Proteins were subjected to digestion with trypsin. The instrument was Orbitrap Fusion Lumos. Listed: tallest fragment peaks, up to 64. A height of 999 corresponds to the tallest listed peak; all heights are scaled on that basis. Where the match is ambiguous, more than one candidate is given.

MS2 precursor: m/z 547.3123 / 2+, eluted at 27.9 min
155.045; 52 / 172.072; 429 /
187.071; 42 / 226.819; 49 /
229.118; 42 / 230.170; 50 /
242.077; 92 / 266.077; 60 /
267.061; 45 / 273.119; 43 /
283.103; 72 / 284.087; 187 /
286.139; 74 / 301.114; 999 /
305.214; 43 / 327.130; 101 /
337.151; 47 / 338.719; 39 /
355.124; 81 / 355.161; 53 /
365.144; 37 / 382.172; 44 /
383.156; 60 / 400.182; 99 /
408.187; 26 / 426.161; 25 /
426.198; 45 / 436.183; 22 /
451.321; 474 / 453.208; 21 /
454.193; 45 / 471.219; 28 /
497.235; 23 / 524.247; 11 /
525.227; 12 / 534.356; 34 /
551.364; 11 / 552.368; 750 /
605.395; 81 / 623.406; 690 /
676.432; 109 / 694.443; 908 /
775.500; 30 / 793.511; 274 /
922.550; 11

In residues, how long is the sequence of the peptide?
A total of 8 residues.

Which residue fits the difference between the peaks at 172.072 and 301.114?
gap=129.042; residue=glutamate (E); residue mass=129.043

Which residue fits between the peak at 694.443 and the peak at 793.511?
It works out to 99.068, which fits valine (V) (residue mass 99.068).

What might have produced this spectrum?
NGEVAATK[TMTpro]
Estimated probability: 99%

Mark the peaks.
ion	m/z
b2-17	155.045
b2	172.072
int. GE	187.071
int. EV	229.118
a3	273.119
b3-18	283.103
b3-17	284.087
int. GEV	286.139
b3	301.114
cleaved tag	305.214
y4-18^2	338.719
b4-18	382.172
b4-17	383.156
b4	400.182
y1	451.321
b5-18	453.208
b5-17	454.193
b5	471.219
b6-18	524.247
b6-17	525.227
y2-18	534.356
y2	552.368
y3-18	605.395
y3	623.406
y4-18	676.432
y4	694.443
y5-18	775.500
y5	793.511
y6	922.550

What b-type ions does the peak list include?
b2, b3, b4 and b5.

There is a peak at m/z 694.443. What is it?
You are looking at y4 at m/z 694.443, which corresponds to the last 4 residues (AATK), charge 1+.